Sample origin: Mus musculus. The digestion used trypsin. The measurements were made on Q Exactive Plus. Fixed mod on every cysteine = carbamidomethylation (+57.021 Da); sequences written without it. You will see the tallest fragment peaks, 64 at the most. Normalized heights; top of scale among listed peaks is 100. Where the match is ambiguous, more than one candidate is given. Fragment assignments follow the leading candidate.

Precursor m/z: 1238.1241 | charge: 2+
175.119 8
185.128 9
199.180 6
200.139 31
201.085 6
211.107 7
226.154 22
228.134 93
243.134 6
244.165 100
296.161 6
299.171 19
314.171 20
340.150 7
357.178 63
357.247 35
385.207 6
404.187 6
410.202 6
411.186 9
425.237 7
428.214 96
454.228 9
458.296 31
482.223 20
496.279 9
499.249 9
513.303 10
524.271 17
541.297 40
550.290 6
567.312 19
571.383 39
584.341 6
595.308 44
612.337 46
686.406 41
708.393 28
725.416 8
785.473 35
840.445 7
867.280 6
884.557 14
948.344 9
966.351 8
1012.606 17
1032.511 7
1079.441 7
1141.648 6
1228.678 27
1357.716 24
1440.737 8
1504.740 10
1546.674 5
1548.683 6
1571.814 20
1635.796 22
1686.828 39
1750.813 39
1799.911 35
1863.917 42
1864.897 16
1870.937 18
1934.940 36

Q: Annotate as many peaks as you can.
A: [(244.165, "y2"), (357.247, "y3"), (458.296, "y4"), (571.383, "y5"), (686.406, "y6"), (785.473, "y7"), (884.557, "y8"), (1012.606, "y9"), (1141.648, "y10"), (1228.678, "y11"), (1357.716, "y12"), (1504.740, "y13"), (1635.796, "y14"), (1750.813, "y15"), (1863.917, "y16"), (1934.940, "y17"), (228.134, "b2"), (357.178, "b3"), (428.214, "b4"), (541.297, "b5"), (612.337, "b6"), (725.416, "b7"), (840.445, "b8"), (226.154, "y2-H2O"), (1686.828, "y15-CH4SO"), (1799.911, "y16-CH4SO"), (1870.937, "y17-CH4SO"), (211.107, "b2-NH3"), (340.150, "b3-NH3"), (410.202, "b4-H2O"), (411.186, "b4-NH3"), (524.271, "b5-NH3"), (595.308, "b6-NH3"), (708.393, "b7-NH3"), (200.139, "a2"), (513.303, "a5"), (584.341, "a6"), (185.128, "int. AL"), (201.085, "int. EA"), (243.134, "int. LE"), (296.161, "int. LEA-H2O"), (314.171, "int. LEA"), (385.207, "int. EALA")]

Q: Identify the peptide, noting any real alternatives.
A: NLEALALDMM[Oxidation]ESEQVVDLTLPK (0.90); or NLEALALDM[Oxidation]MESEQVVDLTLPK (0.10)

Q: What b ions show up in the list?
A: b2, b3, b4, b5, b6, b7 and b8.

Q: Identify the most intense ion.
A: The ion y2 accounts for m/z 244.165: the last 2 residues (PK), charge 1+.

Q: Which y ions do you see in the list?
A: y2, y3, y4, y5, y6, y7, y8, y9, y10, y11, y12, y13, y14, y15, y16 and y17.

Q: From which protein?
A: X-ray repair cross-complementing protein 6 (Xrcc6, P23475), residues 487 to 508.